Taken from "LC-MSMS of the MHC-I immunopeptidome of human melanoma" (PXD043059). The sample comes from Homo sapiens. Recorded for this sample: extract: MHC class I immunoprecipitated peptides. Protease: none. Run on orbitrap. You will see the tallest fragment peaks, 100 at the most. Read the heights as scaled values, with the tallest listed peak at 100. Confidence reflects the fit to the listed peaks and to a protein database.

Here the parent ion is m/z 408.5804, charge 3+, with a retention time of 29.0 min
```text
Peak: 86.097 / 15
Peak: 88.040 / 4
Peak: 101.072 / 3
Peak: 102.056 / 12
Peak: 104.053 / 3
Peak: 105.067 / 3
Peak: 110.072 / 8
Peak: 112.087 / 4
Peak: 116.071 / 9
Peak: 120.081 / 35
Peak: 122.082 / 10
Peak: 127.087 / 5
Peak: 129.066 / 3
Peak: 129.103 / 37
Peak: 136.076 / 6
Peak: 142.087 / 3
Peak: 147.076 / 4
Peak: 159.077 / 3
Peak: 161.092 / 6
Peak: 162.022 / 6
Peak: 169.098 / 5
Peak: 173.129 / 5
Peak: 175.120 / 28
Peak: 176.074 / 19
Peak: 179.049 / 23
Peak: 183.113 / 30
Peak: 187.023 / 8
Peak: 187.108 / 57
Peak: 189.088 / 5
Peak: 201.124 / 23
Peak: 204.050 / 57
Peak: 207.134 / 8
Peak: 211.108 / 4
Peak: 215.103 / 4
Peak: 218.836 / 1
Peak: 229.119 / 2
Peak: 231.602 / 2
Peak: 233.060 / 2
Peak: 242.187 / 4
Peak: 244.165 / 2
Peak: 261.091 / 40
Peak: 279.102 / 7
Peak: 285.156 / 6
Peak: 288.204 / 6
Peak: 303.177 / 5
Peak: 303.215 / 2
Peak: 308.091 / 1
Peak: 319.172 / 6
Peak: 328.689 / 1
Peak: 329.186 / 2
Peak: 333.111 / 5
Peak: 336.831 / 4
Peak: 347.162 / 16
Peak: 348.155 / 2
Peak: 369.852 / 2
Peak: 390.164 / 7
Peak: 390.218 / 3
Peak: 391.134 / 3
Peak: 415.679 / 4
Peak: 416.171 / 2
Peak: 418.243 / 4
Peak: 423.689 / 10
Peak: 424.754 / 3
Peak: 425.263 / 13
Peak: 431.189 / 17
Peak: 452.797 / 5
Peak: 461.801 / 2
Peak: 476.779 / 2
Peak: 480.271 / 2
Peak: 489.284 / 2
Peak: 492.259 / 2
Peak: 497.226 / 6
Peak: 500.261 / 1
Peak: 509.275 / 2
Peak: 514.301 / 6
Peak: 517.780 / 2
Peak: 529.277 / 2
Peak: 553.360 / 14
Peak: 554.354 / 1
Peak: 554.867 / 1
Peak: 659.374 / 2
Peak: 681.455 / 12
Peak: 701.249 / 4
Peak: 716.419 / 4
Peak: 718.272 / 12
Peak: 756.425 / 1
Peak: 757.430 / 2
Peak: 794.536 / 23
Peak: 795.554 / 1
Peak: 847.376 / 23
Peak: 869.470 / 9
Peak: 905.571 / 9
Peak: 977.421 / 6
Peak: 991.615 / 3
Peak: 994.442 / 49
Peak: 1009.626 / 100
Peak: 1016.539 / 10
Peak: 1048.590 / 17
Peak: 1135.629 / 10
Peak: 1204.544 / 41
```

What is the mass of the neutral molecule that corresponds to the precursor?
Applying (m/z − 1.00728) × 3 yields 1222.719 Da.

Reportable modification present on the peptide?
None to report.

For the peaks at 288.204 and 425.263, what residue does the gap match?
The distance between the peaks is 137.059, which fits the residue mass of histidine (H), 137.059.

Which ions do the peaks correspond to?
imm L/I: 86.097
a(1): 88.040
imm Q: 101.072
imm H: 110.072
imm R-NH3: 112.087
y(1): 175.120
a(2): 187.108
b(2): 215.103
y(2): 288.204
int SQL: 329.186
y(3): 425.263
y(7)++: 461.801
y(4): 553.360
y(5): 681.455
y(6): 794.536
y(7)-NH3: 905.571
y(8)-H2O: 991.615
y(8): 1009.626

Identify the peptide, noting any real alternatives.
DVSQLKKHLR
Confidence: very strong, 99%